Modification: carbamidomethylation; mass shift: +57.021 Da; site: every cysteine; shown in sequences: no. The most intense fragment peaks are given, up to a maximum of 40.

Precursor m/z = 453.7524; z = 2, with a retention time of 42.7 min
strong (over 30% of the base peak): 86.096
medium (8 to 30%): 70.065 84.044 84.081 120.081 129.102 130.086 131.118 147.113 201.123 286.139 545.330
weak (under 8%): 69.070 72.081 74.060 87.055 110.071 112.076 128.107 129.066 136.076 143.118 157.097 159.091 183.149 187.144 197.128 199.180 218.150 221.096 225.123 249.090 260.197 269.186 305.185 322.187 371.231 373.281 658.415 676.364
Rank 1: M[Oxidation]TLGDILK
Probability: 0.99
Competing matches: none found
PTMs: oxidation on M1
Elemental formula: C39H71N9O13S
Explained intensity: 59%
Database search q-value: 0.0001
Measured neutral mass: 905.490 Da
Residues the ladder does not order: M1-T2, G4-D5
Labelled peaks:
- Imm-T, 74.060
- Imm-K-NH3, 84.081
- Imm-L/I, 86.096
- y1-H2O, 129.102
- y1-NH3, 130.086
- y1, 147.113
- a2, 221.096
- b2, 249.090
- y2, 260.197
- internal-LGD, 286.139
- y7-H2O++, 371.231
- y3, 373.281
- y5, 545.330
- y6, 658.415

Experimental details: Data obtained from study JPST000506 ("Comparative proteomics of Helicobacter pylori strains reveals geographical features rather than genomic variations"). Sample conditions: organism: Helicobacter pylori. The protease here was trypsin.